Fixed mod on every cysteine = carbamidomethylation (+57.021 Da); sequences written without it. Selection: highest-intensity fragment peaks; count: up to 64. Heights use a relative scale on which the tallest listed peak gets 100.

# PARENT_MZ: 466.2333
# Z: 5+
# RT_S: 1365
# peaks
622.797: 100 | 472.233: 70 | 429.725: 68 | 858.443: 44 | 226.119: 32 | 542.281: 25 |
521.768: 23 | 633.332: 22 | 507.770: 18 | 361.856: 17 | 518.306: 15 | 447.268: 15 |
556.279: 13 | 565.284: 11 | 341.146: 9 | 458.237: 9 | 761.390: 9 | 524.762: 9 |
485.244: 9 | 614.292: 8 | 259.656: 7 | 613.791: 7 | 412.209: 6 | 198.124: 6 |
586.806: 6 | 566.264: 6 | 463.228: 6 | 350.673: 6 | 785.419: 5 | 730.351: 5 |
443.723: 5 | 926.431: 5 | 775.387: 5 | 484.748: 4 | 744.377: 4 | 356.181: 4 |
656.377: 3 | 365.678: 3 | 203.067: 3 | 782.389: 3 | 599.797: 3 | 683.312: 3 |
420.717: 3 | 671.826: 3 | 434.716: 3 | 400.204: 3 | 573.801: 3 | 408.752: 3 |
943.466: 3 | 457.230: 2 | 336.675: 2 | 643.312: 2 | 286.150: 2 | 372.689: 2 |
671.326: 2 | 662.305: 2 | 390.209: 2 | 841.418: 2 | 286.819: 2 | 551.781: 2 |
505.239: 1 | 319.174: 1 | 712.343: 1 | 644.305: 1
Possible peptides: {"RREEEVSGVSDPQPQDAGSRK": 0.99}
Chemical formula: C93H155N33O37
Monoisotopic mass: 2326.1262 Da
Precursor mass error: +1.7 ppm
Taxon: Homo sapiens
Fragment ions: 447.27 = y4, 518.31 = y5, 259.66 = y5++, 633.33 = y6, 761.39 = y7, 858.44 = y8, 429.73 = y8++, 286.82 = y8+++, 542.28 = y10++, 361.86 = y10+++, 599.80 = y11++, 643.31 = y12++, 286.15 = b4++, 350.67 = b5++, 400.20 = b6++, 443.72 = b7++, 943.47 = b8, 472.23 = b8++, 521.77 = b9++, 565.28 = b10++, 622.80 = b11++, 671.33 = b12++, 372.69 = y7-NH3++, 841.42 = y8-NH3, 420.72 = y8-H2O++, 484.75 = y9-H2O++, 485.24 = y9-NH3++, 712.34 = y14-H2O++, 683.31 = b5-NH3, 434.72 = b7-H2O++, 926.43 = b8-NH3, 463.23 = b8-H2O++, 556.28 = b10-H2O++, 613.79 = b11-H2O++, 198.12 = internal PQ-CO, 203.07 = internal SD, 226.12 = internal PQ, 341.15 = internal DPQ, 614.29 = b11-H2O++ 13C, 671.83 = b12++ 13C

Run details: Sample source (organism): Homo sapiens. Conditions of this sample: strain: U2OS; extract: His10-SUMO-2 conjugate purification (denaturing). For digestion, trypsin was used. MS/MS fragmentation: HCD.